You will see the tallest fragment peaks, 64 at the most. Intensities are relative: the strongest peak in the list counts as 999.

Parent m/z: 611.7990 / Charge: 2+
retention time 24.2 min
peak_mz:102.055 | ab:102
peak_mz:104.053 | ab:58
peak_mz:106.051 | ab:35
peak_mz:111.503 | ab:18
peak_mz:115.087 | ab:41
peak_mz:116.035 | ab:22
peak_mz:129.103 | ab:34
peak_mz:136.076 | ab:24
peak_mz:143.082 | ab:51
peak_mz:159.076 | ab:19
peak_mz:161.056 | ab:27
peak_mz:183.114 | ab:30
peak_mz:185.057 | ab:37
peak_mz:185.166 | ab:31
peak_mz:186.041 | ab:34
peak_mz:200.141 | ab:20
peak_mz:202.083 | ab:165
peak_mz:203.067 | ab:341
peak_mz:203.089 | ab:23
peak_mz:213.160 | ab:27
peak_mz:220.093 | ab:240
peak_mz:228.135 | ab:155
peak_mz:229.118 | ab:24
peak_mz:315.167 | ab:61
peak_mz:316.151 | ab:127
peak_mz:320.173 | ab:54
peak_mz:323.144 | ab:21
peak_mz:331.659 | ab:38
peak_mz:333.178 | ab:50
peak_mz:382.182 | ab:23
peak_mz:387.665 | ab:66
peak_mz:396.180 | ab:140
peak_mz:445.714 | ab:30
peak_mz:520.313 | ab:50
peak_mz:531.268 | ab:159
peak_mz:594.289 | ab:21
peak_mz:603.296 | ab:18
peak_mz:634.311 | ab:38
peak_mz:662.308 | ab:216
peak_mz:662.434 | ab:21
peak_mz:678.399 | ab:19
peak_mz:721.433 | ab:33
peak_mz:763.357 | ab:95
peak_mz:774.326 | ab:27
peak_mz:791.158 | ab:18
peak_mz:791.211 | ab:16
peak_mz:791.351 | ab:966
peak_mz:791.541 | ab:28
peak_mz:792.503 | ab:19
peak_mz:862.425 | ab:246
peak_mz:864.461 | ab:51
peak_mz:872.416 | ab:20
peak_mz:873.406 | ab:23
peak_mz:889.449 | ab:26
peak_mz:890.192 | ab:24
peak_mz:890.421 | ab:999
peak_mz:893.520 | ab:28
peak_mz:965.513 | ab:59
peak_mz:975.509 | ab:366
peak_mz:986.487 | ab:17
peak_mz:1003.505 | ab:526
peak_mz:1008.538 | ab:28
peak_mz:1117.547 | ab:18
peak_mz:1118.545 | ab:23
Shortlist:
1) RYPNMEVLNS, 0.99
Monoisotopic mass: 1221.5812 Da
Error: +1.8 ppm
Matched intensity: 87%
Backbone bonds with an ion: 7 of 9
Organism: Methanococcus maripaludis
Neutral mass: 1221.583 Da
Cleavage: one end was not made by the enzyme
Annotated peaks:
m/z 106.05: y(1)
m/z 220.09: y(2)
m/z 333.18: y(3)
m/z 320.17: b(2)
m/z 531.27: b(4)
m/z 662.31: b(5)
m/z 331.66: b(5)++
m/z 791.35: b(6)
m/z 396.18: b(6)++
m/z 890.42: b(7)
m/z 445.71: b(7)++
m/z 1003.51: b(8)
m/z 1117.55: b(9)
m/z 202.08: y(2)-H2O
m/z 203.07: y(2)-NH3
m/z 315.17: y(3)-H2O
m/z 316.15: y(3)-NH3
m/z 323.14: b(5)-NH3++
m/z 774.33: b(6)-NH3
m/z 387.67: b(6)-NH3++
m/z 872.42: b(7)-H2O
m/z 986.49: b(8)-NH3
m/z 634.31: a(5)
m/z 763.36: a(6)
m/z 862.43: a(7)
m/z 975.51: a(8)
m/z 185.17: internal VL-CO
m/z 200.14: internal LN-CO
m/z 213.16: internal VL
m/z 228.14: internal LN
m/z 229.12: internal EV
m/z 102.06: immonium E
m/z 104.05: immonium M
m/z 136.08: immonium Y
m/z 1118.55: b(9) isotope

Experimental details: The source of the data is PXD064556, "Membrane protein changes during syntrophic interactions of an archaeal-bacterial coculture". The study's record names Nitratidesulfovibrio vulgaris str. Hildenborough and Methanococcus maripaludis S2. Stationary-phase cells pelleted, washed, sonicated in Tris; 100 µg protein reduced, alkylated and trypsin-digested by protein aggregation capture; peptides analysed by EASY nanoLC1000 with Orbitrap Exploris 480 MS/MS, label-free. Conditions of this sample: treatment: monoculture; material: whole cells; medium: CCMA medium, anaerobic, 37 °C; time: stationary phase. The enzyme used for digestion was trypsin. Measured on Orbitrap Exploris 480 (HCD).